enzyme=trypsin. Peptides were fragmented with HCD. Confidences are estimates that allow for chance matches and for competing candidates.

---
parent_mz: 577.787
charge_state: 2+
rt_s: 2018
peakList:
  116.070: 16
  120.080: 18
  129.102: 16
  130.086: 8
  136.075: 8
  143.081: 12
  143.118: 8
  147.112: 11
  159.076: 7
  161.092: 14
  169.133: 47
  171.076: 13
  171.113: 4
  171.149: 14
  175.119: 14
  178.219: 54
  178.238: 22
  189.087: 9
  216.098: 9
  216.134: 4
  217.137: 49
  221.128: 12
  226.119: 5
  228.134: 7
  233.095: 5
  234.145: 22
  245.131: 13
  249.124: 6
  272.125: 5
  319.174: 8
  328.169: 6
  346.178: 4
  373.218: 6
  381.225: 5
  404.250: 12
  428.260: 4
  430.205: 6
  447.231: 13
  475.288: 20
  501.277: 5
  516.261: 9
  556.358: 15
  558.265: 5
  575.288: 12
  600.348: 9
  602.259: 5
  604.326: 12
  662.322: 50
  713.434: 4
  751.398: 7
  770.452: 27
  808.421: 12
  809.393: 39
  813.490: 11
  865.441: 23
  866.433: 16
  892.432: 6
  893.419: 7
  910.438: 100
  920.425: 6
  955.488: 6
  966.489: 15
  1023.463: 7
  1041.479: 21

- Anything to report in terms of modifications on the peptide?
  No.

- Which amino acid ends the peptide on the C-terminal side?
  R = arginine.

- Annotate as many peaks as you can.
  910.44 -> y8+; 662.32 -> y6+; 217.14 -> a2+; 809.39 -> y7+; 1041.48 -> y9+; 120.08 -> imm(F); 175.12 -> y1+; 447.23 -> y4+; 245.13 -> b2+; 575.29 -> y5+; 319.17 -> y3+; 1023.46 -> y9-H2O+; 893.42 -> b8+; 430.21 -> y4-NH3+; 892.43 -> y8-H2O+; 328.17 -> b3-H2O+; 558.27 -> y5-NH3+; 346.18 -> b3+

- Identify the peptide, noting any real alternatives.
  #1 IMTFSQQGSR (prob. 99%)

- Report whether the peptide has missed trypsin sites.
  No, none.

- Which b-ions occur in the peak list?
  b2, b3 and b8.

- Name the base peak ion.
  The peak at m/z 910.438 is y8+: the last 8 residues (TFSQQGSR), charge 1+.